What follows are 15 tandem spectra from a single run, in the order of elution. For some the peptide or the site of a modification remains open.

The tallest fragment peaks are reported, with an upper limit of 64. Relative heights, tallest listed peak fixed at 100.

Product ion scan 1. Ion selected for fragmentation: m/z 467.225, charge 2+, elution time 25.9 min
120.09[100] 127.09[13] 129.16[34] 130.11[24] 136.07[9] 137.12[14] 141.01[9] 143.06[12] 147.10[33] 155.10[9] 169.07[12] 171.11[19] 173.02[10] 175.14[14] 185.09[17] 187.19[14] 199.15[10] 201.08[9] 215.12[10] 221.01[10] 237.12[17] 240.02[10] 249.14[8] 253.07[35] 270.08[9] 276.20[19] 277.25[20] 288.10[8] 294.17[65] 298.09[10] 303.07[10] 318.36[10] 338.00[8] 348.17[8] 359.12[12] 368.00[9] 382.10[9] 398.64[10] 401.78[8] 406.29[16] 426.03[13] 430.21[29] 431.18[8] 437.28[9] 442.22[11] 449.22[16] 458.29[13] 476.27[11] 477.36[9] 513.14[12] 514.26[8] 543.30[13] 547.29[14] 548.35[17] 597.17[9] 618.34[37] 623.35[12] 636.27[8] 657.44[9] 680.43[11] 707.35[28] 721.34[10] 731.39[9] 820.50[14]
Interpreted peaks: y_1 +R[Label:13C(6)15N(4)] (185.09), y_2 +Y (348.17), y_3 +Q (476.27), y_4 +A (547.29), y_5 +A (618.34), b_2-H2O (298.09), b_6-H2O (731.39), a_2 (288.10), a_3 (359.12), Y immonium (136.07)
Likeliest peptide: EWAAQYR[Label:13C(6)15N(4)] (85%)
Chemical formula: C36[13C]6H58N8[15N]4O12
Bonds covered: 5 of 6
Stretches of unproven order: E1-W2

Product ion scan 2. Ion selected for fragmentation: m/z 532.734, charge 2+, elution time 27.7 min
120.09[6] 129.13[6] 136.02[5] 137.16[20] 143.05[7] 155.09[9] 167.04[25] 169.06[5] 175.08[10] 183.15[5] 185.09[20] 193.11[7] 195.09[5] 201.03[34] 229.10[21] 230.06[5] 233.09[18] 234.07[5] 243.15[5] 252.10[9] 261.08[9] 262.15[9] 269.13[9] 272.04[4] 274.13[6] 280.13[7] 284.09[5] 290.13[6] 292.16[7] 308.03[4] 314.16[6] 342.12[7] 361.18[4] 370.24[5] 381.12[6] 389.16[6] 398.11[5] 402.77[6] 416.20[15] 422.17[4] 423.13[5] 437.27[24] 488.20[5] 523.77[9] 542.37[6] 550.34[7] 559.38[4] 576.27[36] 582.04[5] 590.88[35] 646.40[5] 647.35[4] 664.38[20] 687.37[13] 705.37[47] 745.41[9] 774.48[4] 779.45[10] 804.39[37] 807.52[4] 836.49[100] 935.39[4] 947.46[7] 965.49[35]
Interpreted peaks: y_1 +K[Label:13C(6)15N(2)] (155.09), y_2 +N (269.13), y_3 +F (416.20), y_4 +C[Carbamidomethyl] (576.27), y_5 +E (705.37), y_6 +V (804.39), y_6 2+ (402.77), y_7 +M (935.39), b_2 +EM (261.08), y_1-H2O (137.16), y_2-NH3 (252.10), y_5-H2O (687.37), b_2-H2O (243.15), b_3-H2O (342.12), a_2 (233.09), p-H2O 2+ (523.77), F immonium (120.09)
Likeliest peptide: EMVEC[Carbamidomethyl]FNK[Label:13C(6)15N(2)] (99%)
Chemical formula: C38[13C]6H69N9[15N]2O15S2
Bonds covered: 7 of 7
Stretches of unproven order: none

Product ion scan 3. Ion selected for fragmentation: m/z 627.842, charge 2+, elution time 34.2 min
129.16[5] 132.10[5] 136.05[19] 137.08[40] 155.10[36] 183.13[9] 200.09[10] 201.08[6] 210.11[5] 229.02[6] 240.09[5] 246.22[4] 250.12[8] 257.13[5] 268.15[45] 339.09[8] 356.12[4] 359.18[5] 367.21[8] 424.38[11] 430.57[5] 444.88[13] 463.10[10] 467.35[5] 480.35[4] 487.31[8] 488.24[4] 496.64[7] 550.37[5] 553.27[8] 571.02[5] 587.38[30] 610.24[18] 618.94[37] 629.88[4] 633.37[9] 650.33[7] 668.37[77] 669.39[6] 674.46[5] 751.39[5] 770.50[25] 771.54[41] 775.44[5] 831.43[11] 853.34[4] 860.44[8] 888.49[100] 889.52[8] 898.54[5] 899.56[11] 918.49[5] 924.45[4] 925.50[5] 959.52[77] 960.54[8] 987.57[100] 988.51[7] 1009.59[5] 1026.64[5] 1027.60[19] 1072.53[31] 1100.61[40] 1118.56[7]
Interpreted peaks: y_5 (587.38), y_6 +S (674.46), y_7 +P (771.54), y_8 +Q (899.56), y_9 +Q (1027.60), b_3 +QVQ (356.12), b_6 +QPS (668.37), y_9-H2O (1009.59), b_2-H2O (210.11), b_3-NH3 (339.09), b_4-NH3 (467.35), b_6-H2O (650.33), a_2 (200.09), p-H2O 2+ (618.94), b_6 isotope (669.39)
Likeliest peptide: QVQQPSVAQ[Deamidated]LR (90%)
Chemical formula: C53H91N17O18
Bonds covered: 5 of 10
Stretches of unproven order: Q1-V2, V7-R11

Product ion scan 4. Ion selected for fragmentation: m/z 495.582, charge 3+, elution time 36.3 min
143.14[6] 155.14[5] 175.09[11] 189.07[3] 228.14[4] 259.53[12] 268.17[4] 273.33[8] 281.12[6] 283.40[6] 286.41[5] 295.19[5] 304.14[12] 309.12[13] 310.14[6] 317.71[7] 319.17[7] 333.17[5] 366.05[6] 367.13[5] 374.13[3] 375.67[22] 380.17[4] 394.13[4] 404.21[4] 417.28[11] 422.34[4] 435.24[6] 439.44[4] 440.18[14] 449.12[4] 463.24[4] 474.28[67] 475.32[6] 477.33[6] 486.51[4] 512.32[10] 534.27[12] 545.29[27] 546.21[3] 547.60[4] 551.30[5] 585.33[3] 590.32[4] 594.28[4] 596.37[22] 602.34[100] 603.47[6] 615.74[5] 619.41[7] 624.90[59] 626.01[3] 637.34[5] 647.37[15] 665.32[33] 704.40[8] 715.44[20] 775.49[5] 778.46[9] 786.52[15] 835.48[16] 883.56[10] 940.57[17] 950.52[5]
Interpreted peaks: y_1 +R (175.09), y_2 +E (304.14), y_3 +I (417.28), y_4 +G (474.28), y_6 +GA (602.34), y_7 +L (715.44), y_8 +A (786.52), y_9 +P (883.56), b_1 +[Carbamidomethyl]-M (189.07), b_2-H2O (228.14), y_5 2+ or b_5 2+ (273.33), b_5 or y_5 (545.29), y_10 or b_10 (940.57), y_4 isotope (475.32), y_6 isotope (603.47)
Likeliest peptide: [Carbamidomethyl]-MGPAMGPALGAGIER (30%) / MGPAM[Carbamidomethyl]GPALGAGIER (20%) / M[Carbamidomethyl]GPAMGPALGAGIER (5%)

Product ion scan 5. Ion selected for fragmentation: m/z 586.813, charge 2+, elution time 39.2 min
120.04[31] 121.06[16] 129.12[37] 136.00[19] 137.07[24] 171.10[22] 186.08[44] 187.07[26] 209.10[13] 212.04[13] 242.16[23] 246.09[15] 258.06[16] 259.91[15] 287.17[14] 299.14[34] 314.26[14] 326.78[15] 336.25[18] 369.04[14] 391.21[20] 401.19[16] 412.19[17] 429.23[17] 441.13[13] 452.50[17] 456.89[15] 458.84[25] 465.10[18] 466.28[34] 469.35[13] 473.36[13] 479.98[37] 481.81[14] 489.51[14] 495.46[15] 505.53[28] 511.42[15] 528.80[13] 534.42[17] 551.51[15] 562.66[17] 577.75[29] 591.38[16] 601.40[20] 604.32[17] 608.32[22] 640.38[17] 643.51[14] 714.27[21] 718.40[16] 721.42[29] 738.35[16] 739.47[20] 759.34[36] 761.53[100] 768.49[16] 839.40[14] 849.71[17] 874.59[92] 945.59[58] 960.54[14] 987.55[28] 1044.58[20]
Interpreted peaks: y_2 +AR (246.09), y_4 +LN (473.36), y_5 +Q (601.40), y_6 +C[Carbamidomethyl] (761.53), y_7 +I (874.59), y_8 +I (987.55), y_9 +G (1044.58), b_1 +[Carbamidomethyl]-A (129.12), b_2 +G (186.08), b_3 +I (299.14), b_4 +I (412.19), p-H2O 2+ (577.75)
Likeliest peptide: [Carbamidomethyl]-AGIIC[Carbamidomethyl]QLNAR (85%)
Chemical formula: C48H85N17O15S
Bonds covered: 7 of 9
Stretches of unproven order: L7-N8, A9-R10

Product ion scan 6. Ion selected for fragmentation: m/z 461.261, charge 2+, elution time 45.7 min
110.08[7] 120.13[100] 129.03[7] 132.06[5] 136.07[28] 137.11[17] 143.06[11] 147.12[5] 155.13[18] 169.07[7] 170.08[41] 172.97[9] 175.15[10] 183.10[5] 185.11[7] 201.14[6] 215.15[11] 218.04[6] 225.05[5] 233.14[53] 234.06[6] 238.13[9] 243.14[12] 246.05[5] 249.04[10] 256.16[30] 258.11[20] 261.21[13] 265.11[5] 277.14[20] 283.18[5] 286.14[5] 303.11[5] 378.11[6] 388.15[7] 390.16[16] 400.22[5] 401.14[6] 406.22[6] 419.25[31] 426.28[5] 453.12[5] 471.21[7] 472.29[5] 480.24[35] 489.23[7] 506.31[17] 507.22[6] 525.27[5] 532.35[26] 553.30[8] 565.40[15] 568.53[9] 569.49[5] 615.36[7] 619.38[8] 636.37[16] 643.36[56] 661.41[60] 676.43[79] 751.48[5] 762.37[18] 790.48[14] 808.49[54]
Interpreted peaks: y_1 +K[Label:13C(6)15N(2)] (155.13), y_2 +T (256.16), y_3 +Y (419.25), y_4 +L (532.35), y_5 +E (661.41), y_6 +F (808.49), b_2 +LF (261.21), b_3 +E (390.16), y_2-H2O (238.13), y_6-H2O (790.48), b_2-H2O (243.14), a_2 (233.14), F immonium (120.13), Y immonium (136.07)
Likeliest peptide: LFELYTK[Label:13C(6)15N(2)] (99%)
Chemical formula: C39[13C]6H68N6[15N]2O12
Bonds covered: 6 of 6
Stretches of unproven order: none

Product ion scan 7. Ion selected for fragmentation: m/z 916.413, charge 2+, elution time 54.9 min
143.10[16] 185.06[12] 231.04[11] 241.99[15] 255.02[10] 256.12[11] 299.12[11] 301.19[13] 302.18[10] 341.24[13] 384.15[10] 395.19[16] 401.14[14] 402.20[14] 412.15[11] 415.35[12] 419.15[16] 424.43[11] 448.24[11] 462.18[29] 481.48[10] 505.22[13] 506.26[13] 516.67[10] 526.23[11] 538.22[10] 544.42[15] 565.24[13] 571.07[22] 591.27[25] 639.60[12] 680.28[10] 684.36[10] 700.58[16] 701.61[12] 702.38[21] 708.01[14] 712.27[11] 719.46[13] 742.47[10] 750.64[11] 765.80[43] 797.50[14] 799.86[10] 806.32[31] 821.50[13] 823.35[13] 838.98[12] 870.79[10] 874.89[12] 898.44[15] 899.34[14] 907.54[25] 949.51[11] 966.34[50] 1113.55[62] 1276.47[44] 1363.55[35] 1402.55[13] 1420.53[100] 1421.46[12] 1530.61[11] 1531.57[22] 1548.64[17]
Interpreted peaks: y_2 +FK[Label:13C(6)15N(2)] (302.18), y_3 +C[Carbamidomethyl] (462.18), y_4 +E (591.27), y_6 +SQ (806.32), y_7 +C[Carbamidomethyl] (966.34), y_9 +YF (1276.47), y_10 +S (1363.55), y_11 +G (1420.53), y_12 +Q (1548.64), b_4 (412.15), b_13 (1530.61), y_11-H2O (1402.55), y_12-NH3 (1531.57), y_12-H2O 2+ (765.80), b_4-NH3 (395.19), b_6-H2O (538.22), a_2 (143.10), a_3 (256.12), a_4 (384.15), b_7 or y_5 (719.46), y_8 or b_10 (1113.55), p-H2O 2+ (907.54), y_11 isotope (1421.46)
Likeliest peptide: LGIQGSYFC[Carbamidomethyl]SQEC[Carbamidomethyl]FK[Label:13C(6)15N(2)] (99%)
Chemical formula: C74[13C]6H118N18[15N]2O25S2
Bonds covered: 9 of 14
Stretches of unproven order: L1-I3, Y7-F8, S10-Q11, F14-K15

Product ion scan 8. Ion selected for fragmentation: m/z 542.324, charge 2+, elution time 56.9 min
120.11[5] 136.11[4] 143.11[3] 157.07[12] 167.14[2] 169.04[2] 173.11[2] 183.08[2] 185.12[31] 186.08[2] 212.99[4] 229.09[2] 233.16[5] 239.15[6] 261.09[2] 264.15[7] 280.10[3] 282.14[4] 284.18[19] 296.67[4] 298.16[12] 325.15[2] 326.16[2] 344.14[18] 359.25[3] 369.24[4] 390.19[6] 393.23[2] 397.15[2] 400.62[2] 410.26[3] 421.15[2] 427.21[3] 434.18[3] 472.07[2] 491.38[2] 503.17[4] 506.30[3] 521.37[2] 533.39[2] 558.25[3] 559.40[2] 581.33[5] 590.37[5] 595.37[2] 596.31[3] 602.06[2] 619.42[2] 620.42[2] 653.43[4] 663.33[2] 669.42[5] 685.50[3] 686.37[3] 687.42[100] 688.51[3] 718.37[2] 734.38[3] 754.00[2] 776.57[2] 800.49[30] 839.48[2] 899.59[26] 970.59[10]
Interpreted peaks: y_2 +LR[Label:13C(6)15N(4)] (298.16), y_3 +E (427.21), y_4 +Y (590.37), y_5 +P (687.42), y_5 2+ (344.14), y_6 +L (800.49), y_8 +AV (970.59), b_3 +LAV (284.18), y_3-NH3 (410.26), y_5-H2O (669.42), a_2 (157.07), y_1 or b_2 (185.12), y_7 or b_8 (899.59), p-H2O 2+ (533.39), Y immonium (136.11), y_5 isotope (688.51)
Likeliest peptide: LAVLPYELR[Label:13C(6)15N(4)] (99%)
Chemical formula: C45[13C]6H84N8[15N]4O13
Bonds covered: 6 of 8
Stretches of unproven order: A2-V3, L8-R9

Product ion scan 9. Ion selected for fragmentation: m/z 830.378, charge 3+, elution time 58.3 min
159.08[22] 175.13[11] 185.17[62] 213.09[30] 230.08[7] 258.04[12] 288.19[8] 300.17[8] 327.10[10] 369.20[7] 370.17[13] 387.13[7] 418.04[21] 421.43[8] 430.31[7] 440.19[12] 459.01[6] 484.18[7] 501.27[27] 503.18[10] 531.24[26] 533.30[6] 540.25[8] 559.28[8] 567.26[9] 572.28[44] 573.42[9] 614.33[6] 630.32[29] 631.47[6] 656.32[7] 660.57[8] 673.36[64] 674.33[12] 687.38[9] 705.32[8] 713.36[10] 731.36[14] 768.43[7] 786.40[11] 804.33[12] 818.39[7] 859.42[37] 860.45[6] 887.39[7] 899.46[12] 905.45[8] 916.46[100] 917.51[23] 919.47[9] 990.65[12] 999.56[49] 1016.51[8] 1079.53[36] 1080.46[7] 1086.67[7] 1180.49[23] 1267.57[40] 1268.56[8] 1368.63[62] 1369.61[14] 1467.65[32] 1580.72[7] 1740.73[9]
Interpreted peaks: -
Likeliest peptide: none found

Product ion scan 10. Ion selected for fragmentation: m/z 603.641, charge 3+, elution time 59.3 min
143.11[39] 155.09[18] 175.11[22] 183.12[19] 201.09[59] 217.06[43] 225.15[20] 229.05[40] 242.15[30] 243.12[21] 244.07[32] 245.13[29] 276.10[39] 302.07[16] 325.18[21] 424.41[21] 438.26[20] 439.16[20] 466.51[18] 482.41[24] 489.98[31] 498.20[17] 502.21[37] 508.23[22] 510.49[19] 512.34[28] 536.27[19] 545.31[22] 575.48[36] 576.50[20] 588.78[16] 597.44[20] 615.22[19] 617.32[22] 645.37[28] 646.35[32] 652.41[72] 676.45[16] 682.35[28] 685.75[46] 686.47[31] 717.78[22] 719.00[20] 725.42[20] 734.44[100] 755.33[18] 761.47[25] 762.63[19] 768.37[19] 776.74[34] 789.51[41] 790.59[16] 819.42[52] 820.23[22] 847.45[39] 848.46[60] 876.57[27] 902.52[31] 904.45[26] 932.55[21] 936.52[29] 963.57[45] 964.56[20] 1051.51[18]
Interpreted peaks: y_5 (545.31), y_6 +H (682.35), y_7 +H (819.42), y_8 +I (932.55), y_9 2+ +A (502.21), y_12 2+ +YGF (685.75), y_13 2+ +P (734.44), y_13 3+ (489.98), y_15 2+ +LL (847.45), b_2 +DL (229.05), a_2 (201.09), b_4 or b_8 2+ (439.16), y_7 isotope (820.23)
Likeliest peptide: DLLPYGFAIHHAGMTR[Label:13C(6)15N(4)] (99%)
Chemical formula: C76[13C]6H123N19[15N]4O21S
Bonds covered: 9 of 15
Stretches of unproven order: Y5-F7, A12-R16

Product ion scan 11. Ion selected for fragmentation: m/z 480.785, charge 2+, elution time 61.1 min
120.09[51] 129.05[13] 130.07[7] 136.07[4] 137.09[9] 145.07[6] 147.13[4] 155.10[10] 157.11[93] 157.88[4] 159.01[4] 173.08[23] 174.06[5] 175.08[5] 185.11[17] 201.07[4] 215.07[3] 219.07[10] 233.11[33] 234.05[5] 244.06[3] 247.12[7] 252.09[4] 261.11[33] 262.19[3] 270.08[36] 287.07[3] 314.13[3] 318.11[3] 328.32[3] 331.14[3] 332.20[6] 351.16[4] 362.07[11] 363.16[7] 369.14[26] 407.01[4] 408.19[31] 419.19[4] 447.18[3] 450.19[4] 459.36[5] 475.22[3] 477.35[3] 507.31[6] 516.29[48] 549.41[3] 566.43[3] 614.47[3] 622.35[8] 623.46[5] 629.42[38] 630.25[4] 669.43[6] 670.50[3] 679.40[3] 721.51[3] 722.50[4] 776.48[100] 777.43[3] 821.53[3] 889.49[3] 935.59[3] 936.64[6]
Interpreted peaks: y_1 +K[Label:13C(6)15N(2)] (155.10), y_2 +D (270.08), y_3 +V (369.14), y_4 +F (516.29), y_5 +L (629.42), y_6 +F (776.48), y_7 +I (889.49), b_2 +AI (185.11), b_3 +F (332.20), y_1-H2O (137.09), y_2-H2O (252.09), y_3-H2O (351.16), b_3-H2O (314.13), a_2 (157.11), F immonium (120.09), y_5 isotope (630.25), y_6 isotope (777.43)
Likeliest peptide: AIFLFVDK[Label:13C(6)15N(2)] (99%)
Chemical formula: C42[13C]6H73N7[15N]2O11
Bonds covered: 7 of 7
Stretches of unproven order: none

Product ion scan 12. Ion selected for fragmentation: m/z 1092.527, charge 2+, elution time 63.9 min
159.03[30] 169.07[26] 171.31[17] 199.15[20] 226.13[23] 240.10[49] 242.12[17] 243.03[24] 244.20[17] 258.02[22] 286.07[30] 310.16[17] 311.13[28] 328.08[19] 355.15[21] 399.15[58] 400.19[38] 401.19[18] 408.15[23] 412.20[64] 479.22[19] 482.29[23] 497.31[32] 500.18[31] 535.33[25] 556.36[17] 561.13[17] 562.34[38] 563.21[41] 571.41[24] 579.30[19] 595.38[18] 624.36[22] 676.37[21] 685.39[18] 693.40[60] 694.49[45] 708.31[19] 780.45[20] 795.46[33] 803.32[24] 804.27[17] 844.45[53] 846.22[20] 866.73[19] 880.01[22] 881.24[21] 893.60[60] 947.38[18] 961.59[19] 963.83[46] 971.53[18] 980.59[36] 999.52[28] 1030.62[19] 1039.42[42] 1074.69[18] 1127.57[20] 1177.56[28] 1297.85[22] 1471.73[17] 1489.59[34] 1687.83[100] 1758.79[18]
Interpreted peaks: y_2 +AK[Label:13C(6)15N(2)] (226.13), y_3 +W (412.20), y_5 +LV (624.36), y_8 +PGD (893.60), y_9 +S (980.59), y_10 +F (1127.57), y_13 +SC[Carbamidomethyl]D (1489.59), y_15 +PT (1687.83), y_15 2+ (844.45), y_16 +A (1758.79), y_16 2+ (880.01), y_18 2+ +PA (963.83), y_19 2+ +A (999.52), b_4 (355.15), b_6 +AA (497.31), y_13-H2O (1471.73), b_2-H2O (169.07), b_3-H2O (240.10), b_5-H2O (408.15), b_6-H2O (479.22), b_11-H2O (1039.42), W immonium (159.03)
Likeliest peptide: SVAPAAPTSC[Carbamidomethyl]DFSPGDLVWAK[Label:13C(6)15N(2)] (99%)
Chemical formula: C91[13C]6H146N22[15N]2O31S
Bonds covered: 12 of 20
Stretches of unproven order: S1-V2, P7-T8, S9-D11, P14-D16, L17-V18, A20-K21

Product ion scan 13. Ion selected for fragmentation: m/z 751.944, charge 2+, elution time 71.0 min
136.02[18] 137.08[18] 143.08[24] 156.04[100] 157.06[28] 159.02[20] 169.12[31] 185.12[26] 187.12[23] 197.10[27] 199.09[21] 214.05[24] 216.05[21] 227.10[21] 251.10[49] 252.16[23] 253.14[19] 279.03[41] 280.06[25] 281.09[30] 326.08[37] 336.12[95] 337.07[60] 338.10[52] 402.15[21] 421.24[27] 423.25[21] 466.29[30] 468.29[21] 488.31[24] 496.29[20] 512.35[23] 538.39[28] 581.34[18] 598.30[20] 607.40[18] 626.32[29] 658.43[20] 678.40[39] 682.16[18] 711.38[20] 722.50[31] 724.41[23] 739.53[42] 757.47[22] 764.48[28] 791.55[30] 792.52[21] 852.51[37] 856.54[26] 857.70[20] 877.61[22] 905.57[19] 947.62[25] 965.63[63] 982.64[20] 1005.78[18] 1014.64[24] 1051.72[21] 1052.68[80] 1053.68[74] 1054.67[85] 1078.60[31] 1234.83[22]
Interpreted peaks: y_1 +H (156.04), y_3 +GI (326.08), y_5 +LV (538.39), y_7 +LL (764.48), y_8 +L (877.61), y_9 +H (1014.64), b_2 +AA (143.08), b_3 +A (214.05), b_6 +FQH (626.32), b_7 +L (739.53), b_8 +L (852.51), b_9 +L (965.63), b_10 +L (1078.60), b_12 +VG (1234.83), y_2-H2O (251.10), b_9-H2O (947.62), a_6 (598.30), a_7 (711.38)
Likeliest peptide: AAAFQHLLLLVGIH (99%)
Chemical formula: C72H115N19O16
Bonds covered: 11 of 13
Stretches of unproven order: F4-Q5

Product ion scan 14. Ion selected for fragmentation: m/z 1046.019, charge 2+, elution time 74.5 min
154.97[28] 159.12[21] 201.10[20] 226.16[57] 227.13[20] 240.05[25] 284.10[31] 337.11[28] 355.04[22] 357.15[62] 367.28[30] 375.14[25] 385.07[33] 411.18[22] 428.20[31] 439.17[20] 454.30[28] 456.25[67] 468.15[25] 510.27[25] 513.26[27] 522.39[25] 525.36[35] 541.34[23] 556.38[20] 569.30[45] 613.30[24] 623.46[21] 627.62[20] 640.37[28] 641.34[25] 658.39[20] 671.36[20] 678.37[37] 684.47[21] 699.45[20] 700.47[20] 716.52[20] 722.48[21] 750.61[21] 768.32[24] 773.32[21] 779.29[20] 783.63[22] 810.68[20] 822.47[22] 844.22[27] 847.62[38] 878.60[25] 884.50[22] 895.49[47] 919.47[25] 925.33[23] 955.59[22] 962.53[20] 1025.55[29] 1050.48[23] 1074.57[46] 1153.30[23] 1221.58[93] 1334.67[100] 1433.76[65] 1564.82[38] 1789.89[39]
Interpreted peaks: y_3 +WLK[Label:13C(6)15N(2)] (454.30), y_4 +D (569.30), y_5 +D (684.47), y_8 +NLY (1074.57), y_9 +F (1221.58), y_10 +L (1334.67), y_11 +V (1433.76), y_12 +M (1564.82), y_14 +PQ (1789.89), y_14 2+ (895.49), b_6 (658.39), b_3-H2O (284.10), b_5-NH3 (510.27), b_6-H2O (640.37), b_2-H2O or y_1 (154.97), W immonium (159.12)
Likeliest peptide: ATEPQMVLFNLYDDWLK[Label:13C(6)15N(2)] (99%)
Chemical formula: C91[13C]6H143N19[15N]2O28S
Bonds covered: 9 of 16
Stretches of unproven order: A1-E3, P4-Q5, N10-Y12, W15-K17

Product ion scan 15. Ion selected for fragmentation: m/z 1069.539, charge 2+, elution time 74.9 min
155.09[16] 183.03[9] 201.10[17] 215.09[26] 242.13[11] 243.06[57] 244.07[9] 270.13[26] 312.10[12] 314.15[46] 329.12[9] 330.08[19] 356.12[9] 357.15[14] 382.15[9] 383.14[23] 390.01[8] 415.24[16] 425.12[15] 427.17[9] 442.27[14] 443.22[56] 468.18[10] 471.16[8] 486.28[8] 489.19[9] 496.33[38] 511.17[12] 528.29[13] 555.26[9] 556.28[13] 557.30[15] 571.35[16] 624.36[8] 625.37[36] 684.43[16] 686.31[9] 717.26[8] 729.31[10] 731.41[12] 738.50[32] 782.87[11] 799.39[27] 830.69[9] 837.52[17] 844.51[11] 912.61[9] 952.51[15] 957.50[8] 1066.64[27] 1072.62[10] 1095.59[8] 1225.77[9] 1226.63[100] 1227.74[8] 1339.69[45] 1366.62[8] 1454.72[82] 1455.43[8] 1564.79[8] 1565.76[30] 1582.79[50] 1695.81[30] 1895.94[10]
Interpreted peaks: y_1 +K[Label:13C(6)15N(2)] (155.09), y_2 +D (270.13), y_3 +L (383.14), y_4 +L (496.33), y_5 +E (625.37), y_6 +L (738.50), y_7 +V (837.52), y_8 +D (952.51), y_9 +N (1066.64), y_10 +C[Carbamidomethyl] (1226.63), y_11 +I (1339.69), y_12 +D (1454.72), y_13 +Q (1582.79), y_14 +L (1695.81), y_16 +AE (1895.94), b_2 +IE (243.06), b_3 +A (314.15), b_4 +E (443.22), b_5 +L (556.28), b_6 +Q (684.43), b_7 +D (799.39), b_8 +I (912.61), b_9 +C[Carbamidomethyl] (1072.62), y_13-H2O (1564.79), y_13-NH3 (1565.76), y_13-H2O 2+ (782.87), b_4-H2O (425.12), a_2 (215.09), a_4 (415.24), a_5 (528.29), y_10 isotope (1227.74)
Likeliest peptide: IEAELQDIC[Carbamidomethyl]NDVLELLDK[Label:13C(6)15N(2)] (99%)
Chemical formula: C85[13C]6H152N20[15N]2O34S
Bonds covered: 16 of 17
Stretches of unproven order: I1-E2

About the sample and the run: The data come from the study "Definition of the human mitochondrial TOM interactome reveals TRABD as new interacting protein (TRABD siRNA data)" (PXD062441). Source organism: Homo sapiens. Experimental condition: strain: HEK293 Flp-In T-REx; material: whole cell lysate; medium: SILAC DMEM high glucose with 10% dialyzed FBS; time: 72 h after siRNA transfection; silac mix: TRABD siRNA versus non-targeting siRNA. The enzyme used for digestion was trypsin. The fragmentation method was HCD, and the measurements were made on Orbitrap Ascend. MS2 resolution: low (0.5 m/z tolerance).